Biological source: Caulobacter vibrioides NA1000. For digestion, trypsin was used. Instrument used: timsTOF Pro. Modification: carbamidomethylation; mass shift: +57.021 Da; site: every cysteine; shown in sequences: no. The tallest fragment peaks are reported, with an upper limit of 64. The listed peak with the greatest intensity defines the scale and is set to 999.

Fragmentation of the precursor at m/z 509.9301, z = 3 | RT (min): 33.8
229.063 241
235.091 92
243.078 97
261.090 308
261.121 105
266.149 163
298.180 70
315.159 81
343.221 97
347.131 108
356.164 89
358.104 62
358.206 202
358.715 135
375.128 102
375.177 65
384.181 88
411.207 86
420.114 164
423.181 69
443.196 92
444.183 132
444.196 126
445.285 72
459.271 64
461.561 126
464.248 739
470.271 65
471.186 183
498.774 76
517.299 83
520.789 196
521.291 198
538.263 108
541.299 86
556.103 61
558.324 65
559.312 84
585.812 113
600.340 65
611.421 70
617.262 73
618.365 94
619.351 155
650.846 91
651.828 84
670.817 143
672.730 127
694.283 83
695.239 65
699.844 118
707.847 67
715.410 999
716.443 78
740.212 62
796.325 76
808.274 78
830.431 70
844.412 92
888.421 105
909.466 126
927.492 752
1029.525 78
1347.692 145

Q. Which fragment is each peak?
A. y5 618.365 | y6 715.410 | y6++ 358.206 | y7 830.431 | y8 927.492 | y8++ 464.248 | y9++ 520.789 | y12++ 707.847 | y5-H2O 600.340 | y8-H2O 909.466 | b4-NH3 471.186 | internal PTVKD 541.299 | y9++ isotope 521.291

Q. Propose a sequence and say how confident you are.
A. LNMELPDPTVKDR, probability 99%

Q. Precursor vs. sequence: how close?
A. Theoretical m/z = 509.9327, thus error = -5.1 ppm.

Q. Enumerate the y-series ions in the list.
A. y5, y6, y7, y8, y9 and y12.

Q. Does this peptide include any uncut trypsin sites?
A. Missed after K11; count 1.

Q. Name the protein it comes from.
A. Transcription termination factor Rho (rho, A0A0H3CG88), residues 204 to 216.